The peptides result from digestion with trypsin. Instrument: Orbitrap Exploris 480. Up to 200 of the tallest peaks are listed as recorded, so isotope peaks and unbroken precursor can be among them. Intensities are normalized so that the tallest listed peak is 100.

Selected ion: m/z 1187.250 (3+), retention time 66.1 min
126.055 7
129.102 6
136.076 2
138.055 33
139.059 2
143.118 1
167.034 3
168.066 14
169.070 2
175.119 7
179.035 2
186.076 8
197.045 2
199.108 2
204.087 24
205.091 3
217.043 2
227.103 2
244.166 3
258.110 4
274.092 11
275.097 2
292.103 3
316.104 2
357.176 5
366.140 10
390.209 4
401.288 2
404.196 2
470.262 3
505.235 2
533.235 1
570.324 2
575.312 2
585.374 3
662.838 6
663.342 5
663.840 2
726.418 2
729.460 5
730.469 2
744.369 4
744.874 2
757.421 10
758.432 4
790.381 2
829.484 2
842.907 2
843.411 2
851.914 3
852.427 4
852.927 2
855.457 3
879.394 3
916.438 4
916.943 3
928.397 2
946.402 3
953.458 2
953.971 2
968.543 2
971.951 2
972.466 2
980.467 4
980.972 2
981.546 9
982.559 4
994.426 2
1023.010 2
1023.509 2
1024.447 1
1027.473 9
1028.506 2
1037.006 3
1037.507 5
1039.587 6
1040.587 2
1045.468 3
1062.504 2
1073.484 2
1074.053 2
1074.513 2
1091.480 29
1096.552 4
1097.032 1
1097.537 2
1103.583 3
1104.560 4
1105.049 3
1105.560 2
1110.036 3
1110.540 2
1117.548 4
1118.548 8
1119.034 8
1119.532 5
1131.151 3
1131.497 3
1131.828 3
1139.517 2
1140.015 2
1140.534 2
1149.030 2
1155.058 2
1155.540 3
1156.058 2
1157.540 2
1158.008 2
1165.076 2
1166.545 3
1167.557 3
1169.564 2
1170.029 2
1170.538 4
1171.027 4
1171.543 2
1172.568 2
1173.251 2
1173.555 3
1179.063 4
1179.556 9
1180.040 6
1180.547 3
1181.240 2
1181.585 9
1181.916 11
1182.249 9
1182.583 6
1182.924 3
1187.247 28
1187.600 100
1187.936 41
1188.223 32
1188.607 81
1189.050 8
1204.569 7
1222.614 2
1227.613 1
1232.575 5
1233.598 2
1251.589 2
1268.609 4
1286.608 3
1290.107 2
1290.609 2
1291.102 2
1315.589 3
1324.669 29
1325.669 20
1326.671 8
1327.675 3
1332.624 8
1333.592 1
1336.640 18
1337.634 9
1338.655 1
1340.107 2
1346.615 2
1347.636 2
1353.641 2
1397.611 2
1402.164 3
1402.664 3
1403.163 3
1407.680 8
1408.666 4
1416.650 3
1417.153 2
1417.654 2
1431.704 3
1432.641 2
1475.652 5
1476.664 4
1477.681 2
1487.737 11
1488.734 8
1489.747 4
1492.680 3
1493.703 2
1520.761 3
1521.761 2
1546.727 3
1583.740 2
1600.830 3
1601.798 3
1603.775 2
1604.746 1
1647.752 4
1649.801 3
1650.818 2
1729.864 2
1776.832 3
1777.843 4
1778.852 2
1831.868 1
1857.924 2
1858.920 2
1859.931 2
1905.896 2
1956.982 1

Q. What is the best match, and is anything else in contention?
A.
  TRLTLGDGSTDDNEKVEQLYPMDHDQSIILR (99%)

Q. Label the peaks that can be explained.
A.
immonium Y: 136.076
y1: 175.119
VEQ internal: 357.176
y3: 401.288
VEQL internal: 470.262
b5: 585.374
y11 2+: 662.838
y11 2+ isotope: 663.342
y11 2+ 2nd isotope: 663.840
y6: 729.460
y6 isotope: 730.469
y12 2+: 744.369
y12 2+ isotope: 744.874
b7: 757.421
b16-H2O 2+: 842.907
b16-H2O 2+ isotope: 843.411
b16 2+: 851.914
b17 2+: 916.438
b17 2+ isotope: 916.943
b18-NH3 2+: 971.951
b18 2+: 980.467
b18 2+ isotope: 980.972
y8: 981.546
b19-NH3 2+: 1028.506
b19 2+: 1037.006
b19 2+ isotope: 1037.507
b20-NH3 2+: 1110.036
b20-NH3 2+ isotope: 1110.540
b11: 1117.548
b20 2+: 1118.548
precursor-H2O 3+: 1181.240
precursor-NH3 3+: 1181.585
precursor-NH3 3+ isotope: 1181.916
precursor-NH3 3+ 2nd isotope: 1182.249
precursor-NH3 3+ 3rd isotope: 1182.583
precursor 3+: 1187.247
y10: 1227.613
b12: 1232.575
b23 2+: 1290.107
b23 2+ isotope: 1290.609
b23 2+ 2nd isotope: 1291.102
y11: 1324.669
y11 isotope: 1325.669
y11 2nd isotope: 1326.671
y11 3rd isotope: 1327.675
b13: 1346.615
y24 2+: 1402.164
y24 2+ isotope: 1402.664
y24 2+ 2nd isotope: 1403.163
b14: 1475.652
b14 isotope: 1476.664
y12: 1487.737
y12 isotope: 1488.734
y12 2nd isotope: 1489.747
y13: 1600.830
b15: 1603.775
y30 2+: 1729.864
b17: 1831.868
y15: 1857.924
y15 isotope: 1858.920
y15 2nd isotope: 1859.931
y16: 1956.982

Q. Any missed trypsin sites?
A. 2 missed, following R2 and K15.

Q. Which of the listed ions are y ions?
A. y1, y3, y6, y8, y10, y11, y12, y13, y15, y16, y24 and y30.

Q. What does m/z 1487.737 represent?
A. m/z 1487.737 is identified as y12, representing the last 12 residues (YPMDHDQSIILR), charge 1+.

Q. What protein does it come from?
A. Serpin peptidase inhibitor, clade G (C1 inhibitor), member 1 (serping1, A0A8C4IUI1), residues 149 to 179.